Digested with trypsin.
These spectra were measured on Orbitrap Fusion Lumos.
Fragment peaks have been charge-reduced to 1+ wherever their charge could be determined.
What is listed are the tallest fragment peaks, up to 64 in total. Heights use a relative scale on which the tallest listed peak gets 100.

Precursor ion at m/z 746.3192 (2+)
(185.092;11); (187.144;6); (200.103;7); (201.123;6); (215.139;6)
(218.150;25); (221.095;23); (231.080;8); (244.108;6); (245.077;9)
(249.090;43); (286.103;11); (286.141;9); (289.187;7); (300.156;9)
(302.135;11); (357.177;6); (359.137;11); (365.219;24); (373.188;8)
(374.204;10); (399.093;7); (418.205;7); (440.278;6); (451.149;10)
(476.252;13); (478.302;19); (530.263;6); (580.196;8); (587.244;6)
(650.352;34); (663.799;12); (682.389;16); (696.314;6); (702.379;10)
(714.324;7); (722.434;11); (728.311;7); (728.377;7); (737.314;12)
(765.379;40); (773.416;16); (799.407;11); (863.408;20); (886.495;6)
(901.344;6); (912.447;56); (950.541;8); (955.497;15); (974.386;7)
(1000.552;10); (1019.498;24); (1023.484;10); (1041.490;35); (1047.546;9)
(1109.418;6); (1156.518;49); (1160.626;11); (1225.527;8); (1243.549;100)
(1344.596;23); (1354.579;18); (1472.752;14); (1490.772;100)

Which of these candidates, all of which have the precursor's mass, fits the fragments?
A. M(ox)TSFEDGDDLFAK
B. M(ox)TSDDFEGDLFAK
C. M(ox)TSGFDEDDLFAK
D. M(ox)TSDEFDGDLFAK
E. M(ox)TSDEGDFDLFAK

Candidate D, M(ox)TSDEFDGDLFAK.

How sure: confident, 99%
Peak assignments:
185.092 → b2-CH4SO
201.123 → y2-NH3
218.150 → y2
221.095 → a2
231.080 → b2-H2O
245.077 → int(DE)
249.090 → b2
286.141 → int(GDL)
365.219 → y3
451.149 → b4
478.302 → y4
580.196 → b5
650.352 → y6
663.799 → y12-H2O^2
714.324 → precursor-CH4SO^2
737.314 → precursor-H2O^2
765.379 → y7
912.447 → y8
1023.484 → y9-H2O
1041.490 → y9
1109.418 → b10-H2O
1156.518 → y10
1225.527 → y11-H2O
1243.549 → y11
1344.596 → y12